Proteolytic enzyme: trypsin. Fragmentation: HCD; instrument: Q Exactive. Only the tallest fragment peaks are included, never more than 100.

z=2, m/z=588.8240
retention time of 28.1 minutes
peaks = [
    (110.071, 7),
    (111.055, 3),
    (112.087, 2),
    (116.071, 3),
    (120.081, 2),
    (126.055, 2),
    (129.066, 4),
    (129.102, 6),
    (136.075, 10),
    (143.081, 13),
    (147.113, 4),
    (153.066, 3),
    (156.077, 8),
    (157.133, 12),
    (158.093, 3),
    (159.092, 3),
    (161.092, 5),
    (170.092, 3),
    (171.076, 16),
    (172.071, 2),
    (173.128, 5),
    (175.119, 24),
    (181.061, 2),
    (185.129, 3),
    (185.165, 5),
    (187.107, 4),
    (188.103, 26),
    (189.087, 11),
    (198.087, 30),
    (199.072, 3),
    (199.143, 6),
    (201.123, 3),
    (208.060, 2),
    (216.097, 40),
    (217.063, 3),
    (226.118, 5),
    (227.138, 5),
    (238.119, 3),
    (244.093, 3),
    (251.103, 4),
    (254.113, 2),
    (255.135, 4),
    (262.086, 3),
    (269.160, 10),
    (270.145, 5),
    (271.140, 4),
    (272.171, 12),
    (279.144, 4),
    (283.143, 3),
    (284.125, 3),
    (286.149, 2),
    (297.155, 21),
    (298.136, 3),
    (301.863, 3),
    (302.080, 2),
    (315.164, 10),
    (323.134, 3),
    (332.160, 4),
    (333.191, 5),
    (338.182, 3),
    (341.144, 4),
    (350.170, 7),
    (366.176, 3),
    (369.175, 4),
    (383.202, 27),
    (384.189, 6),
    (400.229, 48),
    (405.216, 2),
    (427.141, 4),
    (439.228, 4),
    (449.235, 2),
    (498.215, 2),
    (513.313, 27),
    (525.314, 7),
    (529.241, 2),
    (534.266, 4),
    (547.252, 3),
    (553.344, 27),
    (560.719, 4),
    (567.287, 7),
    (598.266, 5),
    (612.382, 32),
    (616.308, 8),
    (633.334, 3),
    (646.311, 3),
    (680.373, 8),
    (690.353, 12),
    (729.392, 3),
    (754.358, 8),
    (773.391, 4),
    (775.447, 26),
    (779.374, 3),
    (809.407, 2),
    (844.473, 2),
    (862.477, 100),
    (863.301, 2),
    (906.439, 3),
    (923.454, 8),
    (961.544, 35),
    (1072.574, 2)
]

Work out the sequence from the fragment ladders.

The precursor ion at m/z 588.8240 carries charge 2+, so its neutral mass is 1175.633 Da.

Start at 19.018 (water plus a proton) and follow the y series from the C-terminus:
y1 175.119: +156.101 = R
y3 400.229: +225.110 = a gap, perhaps P + Q
y4 513.313: +113.084 = L/I
y5 612.382: +99.069 = V
y6 775.447: +163.065 = Y
y7 862.477: +87.030 = S
y8 961.544: +99.067 = V
Final y -> MH+: 215.10 = a gap, perhaps N + T, or Q + S

The b series goes from the N-terminus, and its starting value is a proton (1.007):
b2 216.097: +215.090 = a gap, perhaps N + T, or Q + S
b3 315.164: +99.067 = V

These singly charged ions give only part of the sequence: <215.090>VSYVL<225.110>R. Mass does not tell L from I, so L stands for either.

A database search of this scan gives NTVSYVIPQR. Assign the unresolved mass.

215.090 Da is NT, whose residues add up to 215.091.
225.110 Da is PQ, whose residues add up to 225.111.
The whole peptide comes to 1175.630 Da, against 1175.633 measured.

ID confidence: secure
Marked peaks:
- 112.09: imm(R-17)
- 136.08: imm(Y)
- 158.09: y1-17
- 173.13: TV-28 internal
- 175.12: y1
- 187.11: VS internal
- 188.10: a2
- 198.09: b2-18
- 199.07: b2-17
- 201.12: TV internal
- 216.10: b2
- 226.12: PQ internal
- 251.10: SY internal
- 286.15: y2-17
- 297.16: b3-18
- 298.14: b3-17
- 315.16: b3
- 332.16: VSY-18 internal
- 350.17: VSY internal
- 383.20: y3-17
- 384.19: b4-18
- 400.23: y3
- 513.31: y4
- 547.25: b5-18
- 612.38: y5
- 775.45: y6
- 844.47: y7-18
- 862.48: y7
- 961.54: y8